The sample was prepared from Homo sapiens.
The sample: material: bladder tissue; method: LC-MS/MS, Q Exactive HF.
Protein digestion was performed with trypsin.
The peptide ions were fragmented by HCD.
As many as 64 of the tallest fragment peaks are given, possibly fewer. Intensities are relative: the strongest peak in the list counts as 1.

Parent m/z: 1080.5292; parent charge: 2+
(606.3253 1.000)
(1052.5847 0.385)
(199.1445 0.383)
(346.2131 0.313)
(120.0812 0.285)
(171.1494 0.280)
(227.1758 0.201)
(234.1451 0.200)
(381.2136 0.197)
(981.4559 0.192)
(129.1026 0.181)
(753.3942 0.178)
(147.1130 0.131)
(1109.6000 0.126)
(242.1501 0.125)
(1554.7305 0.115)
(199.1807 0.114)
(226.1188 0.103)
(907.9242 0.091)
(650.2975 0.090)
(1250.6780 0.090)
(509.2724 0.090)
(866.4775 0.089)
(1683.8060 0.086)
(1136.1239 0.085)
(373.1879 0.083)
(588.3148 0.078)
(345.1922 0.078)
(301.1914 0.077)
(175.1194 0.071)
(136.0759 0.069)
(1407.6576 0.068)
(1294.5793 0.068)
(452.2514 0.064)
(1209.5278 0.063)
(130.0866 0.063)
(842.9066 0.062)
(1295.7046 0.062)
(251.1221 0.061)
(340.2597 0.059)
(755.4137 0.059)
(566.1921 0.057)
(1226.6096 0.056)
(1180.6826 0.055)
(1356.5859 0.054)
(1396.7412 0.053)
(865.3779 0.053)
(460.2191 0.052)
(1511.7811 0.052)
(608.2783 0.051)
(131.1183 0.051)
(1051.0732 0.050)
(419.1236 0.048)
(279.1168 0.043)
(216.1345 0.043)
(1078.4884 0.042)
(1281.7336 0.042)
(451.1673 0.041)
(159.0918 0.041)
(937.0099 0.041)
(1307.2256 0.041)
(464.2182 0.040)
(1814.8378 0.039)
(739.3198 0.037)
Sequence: VVFMGDDTWKDLFPGAFSK
Match confidence: secure
Could also be: none
PTMs: none; Order taken from the database: G5-T8, K10-D11
Ions assigned: y1 +K = 147.1130, y2 +S = 234.1451, y3 +F = 381.2136, y4 +A = 452.2514, y5 +G = 509.2724, y6 +P = 606.3253, y7 +F = 753.3942, y8 +L = 866.4775, y10 +KD = 1109.6000, y15 = 1683.8060, y16 +M = 1814.8378, y16++ = 907.9242, y17++ +F = 981.4559, b2 +VV = 199.1445, b3 +F = 346.2131, b8 = 865.3779, b11 +WKD = 1294.5793, b12 +L = 1407.6576, b13 +F = 1554.7305, y1-H2O = 129.1026, y1-NH3 = 130.0866, y2-H2O = 216.1345, y6-H2O = 588.3148, a2 = 171.1494, int(PGA) = 226.1188, int(FM-CO) = 251.1221, int(FM) = 279.1168, int(FPGA) = 373.1879, int(MGDD) = 419.1236, int(FMGD) = 451.1673, int(PGAFS) = 460.2191, immonium F = 120.0812, immonium W = 159.0918
Probably co-isolated: LQGNSEITQGILDYVVETTKPISPANQGIR (3+), giving y1 = 175.1194, b2 = 242.1501, y7 = 755.4137, y10 = 1052.5847, y11 = 1180.6826, y12 = 1281.7336